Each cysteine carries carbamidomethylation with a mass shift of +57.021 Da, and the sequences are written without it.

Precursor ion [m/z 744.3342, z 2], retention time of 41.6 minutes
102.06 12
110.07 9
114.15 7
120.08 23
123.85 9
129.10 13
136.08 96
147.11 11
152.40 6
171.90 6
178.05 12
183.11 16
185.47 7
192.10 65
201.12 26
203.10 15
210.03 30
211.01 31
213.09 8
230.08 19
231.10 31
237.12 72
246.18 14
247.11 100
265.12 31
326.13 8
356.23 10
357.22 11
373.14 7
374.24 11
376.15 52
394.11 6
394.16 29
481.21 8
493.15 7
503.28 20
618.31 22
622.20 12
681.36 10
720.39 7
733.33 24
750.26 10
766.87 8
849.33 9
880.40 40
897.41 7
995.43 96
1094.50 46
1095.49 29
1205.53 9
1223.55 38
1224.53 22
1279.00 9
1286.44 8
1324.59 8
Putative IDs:
- YTEVDFDDEQVK [secure, 99%]
Elemental formula: C65H94N14O26
Monoisotopic mass: 1486.6464 Da
Precursor mass error: +5.0 ppm
Precursor neutral mass: 1486.654 Da
Order not shown by the fragments: none
Fragment assignments: 147.11 y1, 246.18 y2, 374.24 y3, 503.28 y4, 618.31 y5, 733.33 y6, 880.40 y7, 995.43 y8, 1094.50 y9, 1223.55 y10, 1324.59 y11, 265.12 b2, 394.16 b3, 129.10 y1-H2O, 356.23 y3-H2O, 357.22 y3-NH3, 1205.53 y10-H2O, 247.11 b2-H2O, 376.15 b3-H2O, 237.12 a2, 203.10 int TE-CO, 213.09 int TE-H2O, 231.10 int TE, 373.14 int DEQ, 102.06 immonium E, 120.08 immonium F, 136.08 immonium Y

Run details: Protease used: trypsin. Acquisition: HCD on Q Exactive.